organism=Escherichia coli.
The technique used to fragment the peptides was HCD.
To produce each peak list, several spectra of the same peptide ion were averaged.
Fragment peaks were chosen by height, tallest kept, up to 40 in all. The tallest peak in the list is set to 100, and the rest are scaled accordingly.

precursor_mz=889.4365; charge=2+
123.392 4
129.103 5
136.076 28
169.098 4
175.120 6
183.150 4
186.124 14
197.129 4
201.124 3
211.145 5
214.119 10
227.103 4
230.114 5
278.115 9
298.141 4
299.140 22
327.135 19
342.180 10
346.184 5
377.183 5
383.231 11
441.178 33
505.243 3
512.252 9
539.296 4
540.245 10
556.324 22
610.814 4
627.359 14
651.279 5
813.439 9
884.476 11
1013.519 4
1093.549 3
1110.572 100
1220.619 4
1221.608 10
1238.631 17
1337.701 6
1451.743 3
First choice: YYNVQPEAWAPLGGGR
Estimated confidence: 0.99
Modifications: none
Matched intensity: 93%
Bonds covered: 11 of 15
Assignments: 136.076 -> imm Y, 169.098 -> internal AP, 175.120 -> y1, 183.150 -> internal PL-CO, 186.124 -> internal NV-CO, 211.145 -> internal PL, 214.119 -> internal NV, 227.103 -> internal PE, 278.115 -> internal YN, 298.141 -> internal PEA, 299.140 -> a2, 327.135 -> b2, 342.180 -> internal NVQ, 346.184 -> y4, 377.183 -> internal YNV, 441.178 -> b3, 505.243 -> internal YNVQ, 512.252 -> a4, 539.296 -> y6-NH3, 540.245 -> b4, 556.324 -> y6, 610.814 -> y12-H2O++, 627.359 -> y7, 651.279 -> b5-NH3, 813.439 -> y8, 884.476 -> y9, 1013.519 -> y10, 1093.549 -> y11-NH3, 1110.572 -> y11, 1220.619 -> y12-H2O, 1221.608 -> y12-NH3, 1238.631 -> y12, 1337.701 -> y13, 1451.743 -> y14